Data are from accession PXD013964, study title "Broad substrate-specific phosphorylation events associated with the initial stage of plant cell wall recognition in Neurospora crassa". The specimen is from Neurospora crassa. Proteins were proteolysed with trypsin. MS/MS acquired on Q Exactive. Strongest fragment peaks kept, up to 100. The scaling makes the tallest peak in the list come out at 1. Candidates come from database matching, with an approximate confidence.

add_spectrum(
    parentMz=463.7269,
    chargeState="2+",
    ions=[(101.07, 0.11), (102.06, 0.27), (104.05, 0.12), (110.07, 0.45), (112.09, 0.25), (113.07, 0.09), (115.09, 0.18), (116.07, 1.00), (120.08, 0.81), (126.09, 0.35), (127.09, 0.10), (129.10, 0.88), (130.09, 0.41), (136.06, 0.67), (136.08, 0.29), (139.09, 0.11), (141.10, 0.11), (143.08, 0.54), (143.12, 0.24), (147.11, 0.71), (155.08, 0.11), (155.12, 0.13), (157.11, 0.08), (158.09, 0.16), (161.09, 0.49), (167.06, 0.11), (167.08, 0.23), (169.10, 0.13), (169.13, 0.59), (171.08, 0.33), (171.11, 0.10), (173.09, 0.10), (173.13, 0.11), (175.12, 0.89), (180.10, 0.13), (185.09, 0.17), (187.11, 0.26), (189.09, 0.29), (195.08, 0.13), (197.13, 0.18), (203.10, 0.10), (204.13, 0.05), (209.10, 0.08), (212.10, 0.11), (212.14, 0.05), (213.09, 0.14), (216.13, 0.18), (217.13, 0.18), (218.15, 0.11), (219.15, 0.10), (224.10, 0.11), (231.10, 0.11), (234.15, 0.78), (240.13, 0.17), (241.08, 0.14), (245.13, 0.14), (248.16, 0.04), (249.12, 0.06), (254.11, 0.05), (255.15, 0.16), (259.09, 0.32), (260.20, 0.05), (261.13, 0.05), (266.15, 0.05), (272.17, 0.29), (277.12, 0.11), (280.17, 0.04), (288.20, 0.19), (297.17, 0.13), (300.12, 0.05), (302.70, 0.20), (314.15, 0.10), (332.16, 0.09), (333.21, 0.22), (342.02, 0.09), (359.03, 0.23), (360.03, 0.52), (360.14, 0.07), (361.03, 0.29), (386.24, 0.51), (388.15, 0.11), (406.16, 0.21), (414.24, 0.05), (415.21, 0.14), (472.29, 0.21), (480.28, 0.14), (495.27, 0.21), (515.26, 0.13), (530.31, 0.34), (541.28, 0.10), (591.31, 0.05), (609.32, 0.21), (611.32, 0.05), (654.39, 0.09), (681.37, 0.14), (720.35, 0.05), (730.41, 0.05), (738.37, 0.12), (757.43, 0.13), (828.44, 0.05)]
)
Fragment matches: y1 147.11, y2 234.15, y3 333.21, y4 480.28, y5 609.32, y6 738.37, b2 189.09, y1-18 129.10, y1-17 130.09, y2-18 216.13, y5-18 591.31, y6-18 720.35, b2-18 171.08, b3-18 300.12, a2 161.09, internal-TEE 360.14, internal-EEF-18 388.15, internal-EEF 406.16, Imm-E 102.06, Imm-F 120.08
Likeliest peptide: STEEFVSK 99%
Modified residues: none
Mass error: -0.0 ppm
Share of listed intensity explained: 30%
Cleavages seen: 6 of 7
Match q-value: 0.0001
From protein: 6-phosphogluconate dehydrogenase, decarboxylating (ppm-2, Q7SFZ4)
Location: 59-66
Measured neutral mass: 925.439 Da
Order not shown by the fragments: S1-T2